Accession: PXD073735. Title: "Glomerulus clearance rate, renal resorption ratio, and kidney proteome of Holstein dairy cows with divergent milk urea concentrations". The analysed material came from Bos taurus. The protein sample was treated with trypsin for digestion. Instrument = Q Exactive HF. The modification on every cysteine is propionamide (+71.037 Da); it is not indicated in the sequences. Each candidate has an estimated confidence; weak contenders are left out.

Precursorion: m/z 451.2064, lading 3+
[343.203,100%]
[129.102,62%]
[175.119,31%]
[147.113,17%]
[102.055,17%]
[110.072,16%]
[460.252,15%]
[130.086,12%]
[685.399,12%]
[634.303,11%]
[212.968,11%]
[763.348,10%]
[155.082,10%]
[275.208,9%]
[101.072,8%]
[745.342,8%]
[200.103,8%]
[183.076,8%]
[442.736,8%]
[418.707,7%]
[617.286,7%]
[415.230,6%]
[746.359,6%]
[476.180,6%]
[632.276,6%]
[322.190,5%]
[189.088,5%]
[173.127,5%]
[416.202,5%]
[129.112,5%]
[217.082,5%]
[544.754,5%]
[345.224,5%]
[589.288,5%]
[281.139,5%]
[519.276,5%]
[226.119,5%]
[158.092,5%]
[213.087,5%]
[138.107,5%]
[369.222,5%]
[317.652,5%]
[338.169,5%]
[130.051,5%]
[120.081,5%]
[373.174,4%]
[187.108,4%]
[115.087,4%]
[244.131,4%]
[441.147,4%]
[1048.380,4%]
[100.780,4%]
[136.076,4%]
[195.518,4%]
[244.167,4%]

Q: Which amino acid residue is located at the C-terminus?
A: K, that is, lysine.

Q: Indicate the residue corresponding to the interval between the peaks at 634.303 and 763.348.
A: Gap of 129.045 observed, consistent with residue mass 129.043 for glutamate (E).

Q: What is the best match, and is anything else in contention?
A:
#1 AQM(ox)EIEDEDKK, 99%

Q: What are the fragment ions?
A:
129.102 → y1-H2O
147.113 → y1
102.055 → imm E
130.086 → y1-NH3
634.303 → y5
763.348 → y6
275.208 → y2
101.072 → imm Q
745.342 → y6-H2O
200.103 → b2
183.076 → b2-NH3
476.180 → b4
632.276 → y10-NH3^2
519.276 → y4
138.107 → y2^2
317.652 → y5^2
373.174 → y6-H2O^2
187.108 → y3-NH3^2

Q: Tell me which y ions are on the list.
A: y1, y2, y4, y5 and y6.

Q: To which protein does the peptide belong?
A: RUN and FYVE domain containing 2 (RUFY2, A0ABI0NMX8), residues 510 to 520.

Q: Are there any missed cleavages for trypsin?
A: 1 missed, following K10.